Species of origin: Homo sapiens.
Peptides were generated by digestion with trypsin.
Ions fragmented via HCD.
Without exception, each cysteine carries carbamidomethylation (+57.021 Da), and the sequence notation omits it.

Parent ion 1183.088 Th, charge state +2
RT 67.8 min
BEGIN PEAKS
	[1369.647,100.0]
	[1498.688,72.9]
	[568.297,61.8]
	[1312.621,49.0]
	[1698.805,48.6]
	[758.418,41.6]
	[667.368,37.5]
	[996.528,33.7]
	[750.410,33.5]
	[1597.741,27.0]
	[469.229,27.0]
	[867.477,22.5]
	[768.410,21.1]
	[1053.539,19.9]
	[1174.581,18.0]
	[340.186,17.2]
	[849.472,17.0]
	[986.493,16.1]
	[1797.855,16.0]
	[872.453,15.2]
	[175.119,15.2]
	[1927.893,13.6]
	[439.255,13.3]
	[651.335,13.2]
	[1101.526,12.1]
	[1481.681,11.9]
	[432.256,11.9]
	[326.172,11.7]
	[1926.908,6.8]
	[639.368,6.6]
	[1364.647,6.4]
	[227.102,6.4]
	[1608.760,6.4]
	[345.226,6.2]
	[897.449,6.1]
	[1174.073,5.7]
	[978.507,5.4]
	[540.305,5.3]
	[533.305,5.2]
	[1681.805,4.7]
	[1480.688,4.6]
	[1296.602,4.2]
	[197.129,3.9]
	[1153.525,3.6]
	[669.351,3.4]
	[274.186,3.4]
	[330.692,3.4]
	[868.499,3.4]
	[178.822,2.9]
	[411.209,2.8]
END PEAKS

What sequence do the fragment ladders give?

In neutral form, the 2+ precursor at m/z 1183.088 has a mass of 2364.161 Da.

y series read C-terminus first; origin at water plus a proton (19.018):
y1 175.119: +156.101 = R
y2 274.186: +99.067 = V
y3 345.226: +71.040 = A
y4 432.256: +87.030 = S
y5 533.305: +101.049 = T
y7 758.418: +225.113 = maybe P + Q; order not shown
y8 872.453: +114.035 = N
y9 986.493: +114.040 = N
y10 1101.526: +115.033 = maybe D
y12 1312.621: +211.095 = maybe N + P; order not shown
y13 1369.647: +57.026 = G
y14 1498.688: +129.041 = E
y15 1597.741: +99.053 = V
y16 1698.805: +101.064 = T
y17 1797.855: +99.050 = V
y18 1926.908: +129.053 = E
From the final y ion to the full peptide (MH+): 438.26 = a gap, not read here

Reading from the N-terminal end, the b series starts at a proton (1.007):
b2 197.129: +196.122 = maybe P + V; order not shown
b3 326.172: +129.043 = E
b4 439.255: +113.083 = L/I
b5 568.297: +129.042 = E
b6 667.368: +99.071 = V
b7 768.410: +101.042 = T
b8 867.477: +99.067 = V
b9 996.528: +129.051 = E
b10 1053.539: +57.011 = G

So far the sequence reads [gap 196.122]ELEVTVEG[gap 211.095][gap 115.033]NN[gap 225.113]TSAVR, with masses in place of the unread parts. Each L may be isoleucine.

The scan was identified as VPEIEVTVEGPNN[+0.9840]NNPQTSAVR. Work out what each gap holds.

VP weighs 196.121, for the gap of 196.122.
PN weighs 211.096, for the gap of 211.095.
N[+0.9840] weighs 115.027, for the gap of 115.033.
PQ weighs 225.111, for the gap of 225.113.
Total: 2364.156 Da calculated, 2364.161 Da from the precursor.

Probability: 0.90
Runners-up: VPEIEVTVEGPNNN[+0.9840]NPQTSAVR: 0.05
Interpreted peaks, assuming the first: y13+ (1369.65); y14+ (1498.69); b5+ (568.30); y12+ (1312.62); y16+ (1698.81); y7+ (758.42); b6+ (667.37); b9+ (996.53); b7-H2O+ (750.41); y15+ (1597.74); internal-PEIE (469.23); b8+ (867.48); b7+ (768.41); b10+ (1053.54); parent-NH3++ (1174.58); internal-PEI (340.19); b8-H2O+ (849.47); y9+ (986.49); y17+ (1797.86); y8+ (872.45); y1+ (175.12); b4+ (439.26); y10+ (1101.53); y14-NH3+ (1481.68); y4+ (432.26); b3+ (326.17); y18+ (1926.91); a6+ (639.37); internal-PE (227.10); y3+ (345.23); parent-H2O++ (1174.07); b9-H2O+ (978.51); a5+ (540.31); y5+ (533.31); y16-NH3+ (1681.81); y14-H2O+ (1480.69); b2+ (197.13); y2+ (274.19)